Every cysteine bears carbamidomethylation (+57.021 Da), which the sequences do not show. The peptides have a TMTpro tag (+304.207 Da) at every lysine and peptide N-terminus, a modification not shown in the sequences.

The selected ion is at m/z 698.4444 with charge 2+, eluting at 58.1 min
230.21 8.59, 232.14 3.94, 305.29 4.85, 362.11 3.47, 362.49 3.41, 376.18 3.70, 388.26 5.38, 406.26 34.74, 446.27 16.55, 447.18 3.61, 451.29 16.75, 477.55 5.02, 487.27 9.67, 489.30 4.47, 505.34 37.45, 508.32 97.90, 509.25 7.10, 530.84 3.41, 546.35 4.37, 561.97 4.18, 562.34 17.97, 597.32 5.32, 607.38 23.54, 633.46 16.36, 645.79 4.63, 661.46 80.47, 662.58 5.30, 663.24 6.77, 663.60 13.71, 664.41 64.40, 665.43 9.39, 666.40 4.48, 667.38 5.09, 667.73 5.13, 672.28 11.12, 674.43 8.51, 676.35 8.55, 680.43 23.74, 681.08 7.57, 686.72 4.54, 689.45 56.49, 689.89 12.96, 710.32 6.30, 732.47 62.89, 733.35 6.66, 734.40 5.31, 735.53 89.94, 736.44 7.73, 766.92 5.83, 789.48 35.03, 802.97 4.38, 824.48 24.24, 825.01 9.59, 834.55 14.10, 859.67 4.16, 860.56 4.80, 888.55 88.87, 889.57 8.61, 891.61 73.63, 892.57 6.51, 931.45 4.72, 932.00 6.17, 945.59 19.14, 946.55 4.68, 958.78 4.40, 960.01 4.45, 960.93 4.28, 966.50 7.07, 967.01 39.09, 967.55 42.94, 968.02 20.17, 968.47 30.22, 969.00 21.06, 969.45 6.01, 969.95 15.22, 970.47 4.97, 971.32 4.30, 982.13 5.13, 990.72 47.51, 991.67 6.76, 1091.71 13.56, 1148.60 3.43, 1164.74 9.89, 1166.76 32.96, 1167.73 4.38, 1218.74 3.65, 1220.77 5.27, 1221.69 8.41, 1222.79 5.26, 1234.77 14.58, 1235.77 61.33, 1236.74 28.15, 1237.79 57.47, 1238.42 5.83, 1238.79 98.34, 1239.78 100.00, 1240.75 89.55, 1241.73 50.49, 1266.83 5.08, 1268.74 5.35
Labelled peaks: y2 at 508.32, y5 at 735.53, b7 at 888.55, b4 at 661.46, y7 at 891.61, y4 at 664.41, b5 at 732.47, prec-H2O++ at 689.45, y8 at 990.72, b2 at 505.34, b6 at 789.48, b1 at 406.26, y3 at 607.38, b8 at 945.59, b3 at 562.34, y1 at 451.29, y7++ at 446.27, a4 at 633.46, y6 at 834.55, b2-H2O at 487.27, y4 isotope at 665.43, b7 isotope at 889.57, y5 isotope at 736.44, y2 isotope at 509.25, y8 isotope at 991.67, b5 isotope at 733.35, y7 isotope at 892.57, b4 isotope at 662.58, a7 at 860.56, b8 isotope at 946.55
Best match: TVGVAGVGK
Est. probability: 0.99
Alternative assignments: none found
Elemental formula: C50[13C]14H112N12[15N]4O17
Calculated monoisotopic mass: 1394.8742 Da
Intensity explained: 48%
Source protein: Valine dehydrogenase (KY5_3884, A0A291QB91)
Taxon: Streptomyces formicae
Residues the ladder does not order: none

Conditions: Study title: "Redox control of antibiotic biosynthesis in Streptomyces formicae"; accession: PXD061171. The sample was prepared from Streptomyces formicae. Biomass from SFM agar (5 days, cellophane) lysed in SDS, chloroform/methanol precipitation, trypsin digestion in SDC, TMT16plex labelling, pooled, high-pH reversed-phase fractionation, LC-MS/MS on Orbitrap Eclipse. Proteolytic enzyme: trypsin. MS/MS on Orbitrap Eclipse, fragmentation by CID. Fragment m/z values are accurate only to about 0.5.